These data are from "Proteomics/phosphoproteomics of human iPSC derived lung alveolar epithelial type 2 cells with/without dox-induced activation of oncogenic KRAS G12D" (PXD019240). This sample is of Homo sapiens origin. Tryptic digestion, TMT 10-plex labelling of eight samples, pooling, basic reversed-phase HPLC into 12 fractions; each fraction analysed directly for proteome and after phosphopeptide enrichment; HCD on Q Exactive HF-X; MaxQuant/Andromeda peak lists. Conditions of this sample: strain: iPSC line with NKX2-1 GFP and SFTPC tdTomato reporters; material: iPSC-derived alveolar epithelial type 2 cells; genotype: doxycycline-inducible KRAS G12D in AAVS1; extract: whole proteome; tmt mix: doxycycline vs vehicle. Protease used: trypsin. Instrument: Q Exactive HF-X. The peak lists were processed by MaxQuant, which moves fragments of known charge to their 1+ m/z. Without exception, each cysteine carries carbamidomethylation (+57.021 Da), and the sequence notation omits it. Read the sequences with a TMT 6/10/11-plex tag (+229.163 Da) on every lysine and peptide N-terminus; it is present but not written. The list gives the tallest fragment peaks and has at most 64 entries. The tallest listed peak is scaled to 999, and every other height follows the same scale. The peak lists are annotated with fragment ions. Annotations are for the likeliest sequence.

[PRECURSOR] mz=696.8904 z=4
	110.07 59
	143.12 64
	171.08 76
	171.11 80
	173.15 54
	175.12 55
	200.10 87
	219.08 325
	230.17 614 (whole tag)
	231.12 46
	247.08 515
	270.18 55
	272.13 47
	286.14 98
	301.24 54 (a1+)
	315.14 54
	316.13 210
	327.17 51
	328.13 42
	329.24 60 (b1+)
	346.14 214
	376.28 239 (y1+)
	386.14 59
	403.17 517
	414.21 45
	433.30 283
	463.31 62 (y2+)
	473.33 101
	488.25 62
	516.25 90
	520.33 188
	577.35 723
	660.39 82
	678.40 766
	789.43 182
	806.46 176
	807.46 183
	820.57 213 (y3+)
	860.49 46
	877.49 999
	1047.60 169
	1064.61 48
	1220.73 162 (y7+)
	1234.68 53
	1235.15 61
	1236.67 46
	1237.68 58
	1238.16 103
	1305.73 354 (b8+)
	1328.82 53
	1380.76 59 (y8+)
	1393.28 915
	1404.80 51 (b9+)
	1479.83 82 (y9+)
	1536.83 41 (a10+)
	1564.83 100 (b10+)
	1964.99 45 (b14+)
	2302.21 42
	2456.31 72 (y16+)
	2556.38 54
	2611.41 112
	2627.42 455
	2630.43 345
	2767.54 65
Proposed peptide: VCGKLSSDVCPTSDKSK
P(correct): 0.90
PTMs: only the fixed ones
Chemical formula: C107[13C]16H210N26[15N]4O37S2
Monoisotopic mass: 2783.5333 Da
Precursor error: -0.3 ppm
Explained intensity: 19%
Source protein: Cation-independent mannose-6-phosphate receptor (IGF2R, P11717)
Precursor neutral mass: 2783.532 Da